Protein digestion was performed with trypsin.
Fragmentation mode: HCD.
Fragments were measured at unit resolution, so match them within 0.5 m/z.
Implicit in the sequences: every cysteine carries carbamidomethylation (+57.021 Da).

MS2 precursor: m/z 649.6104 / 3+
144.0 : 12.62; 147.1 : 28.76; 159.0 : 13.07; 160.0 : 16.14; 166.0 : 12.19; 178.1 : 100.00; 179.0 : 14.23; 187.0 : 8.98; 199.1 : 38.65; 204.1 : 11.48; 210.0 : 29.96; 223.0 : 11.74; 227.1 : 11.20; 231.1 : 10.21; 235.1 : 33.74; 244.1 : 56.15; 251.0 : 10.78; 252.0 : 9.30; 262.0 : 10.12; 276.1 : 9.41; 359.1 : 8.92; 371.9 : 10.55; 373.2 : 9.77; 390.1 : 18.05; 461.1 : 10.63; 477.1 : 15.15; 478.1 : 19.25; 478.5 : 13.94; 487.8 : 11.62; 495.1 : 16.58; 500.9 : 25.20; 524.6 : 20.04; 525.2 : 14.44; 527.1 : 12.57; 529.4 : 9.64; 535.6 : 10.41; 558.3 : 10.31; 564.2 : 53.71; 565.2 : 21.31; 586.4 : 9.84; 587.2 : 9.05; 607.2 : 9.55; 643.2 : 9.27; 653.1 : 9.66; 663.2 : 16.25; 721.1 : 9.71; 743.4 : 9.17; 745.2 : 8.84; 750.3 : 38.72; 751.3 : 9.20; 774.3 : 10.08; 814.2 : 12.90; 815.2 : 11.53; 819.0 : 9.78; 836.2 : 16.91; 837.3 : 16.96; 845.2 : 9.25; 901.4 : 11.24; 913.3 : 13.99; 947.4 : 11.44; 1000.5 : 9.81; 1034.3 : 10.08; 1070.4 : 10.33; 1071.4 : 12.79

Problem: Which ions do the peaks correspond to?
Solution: y1+ = 147.1 | y2+ = 276.1 | y3+ = 390.1 | y4+ = 477.1 | y5+ = 564.2 | y6+ = 663.2 | y7+ = 750.3 | y8+ = 913.3 | y9+ = 1000.5 | y9++ = 500.9 | b2+ = 231.1 | b3+ = 359.1 | b5+ = 643.2 | b8+ = 947.4 | b9+ = 1034.3 | b15++ = 836.2 | y10-NH3+ = 1070.4 | y5+ isotope = 565.2 | y7+ isotope = 751.3

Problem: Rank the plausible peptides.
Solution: DDKHFGCSSYSVSSNEK
Probability: 99%
Close rivals: n/a

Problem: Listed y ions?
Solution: y1, y2, y3, y4, y5, y6, y7, y8 and y9.

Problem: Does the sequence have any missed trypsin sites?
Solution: 1 missed: after K3.

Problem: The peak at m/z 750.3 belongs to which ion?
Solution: The annotation at m/z 750.3 is y7+, which stands for the last 7 residues (SVSSNEK), charge 1+.

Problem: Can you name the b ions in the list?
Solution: b2, b3, b5, b8, b9 and b15.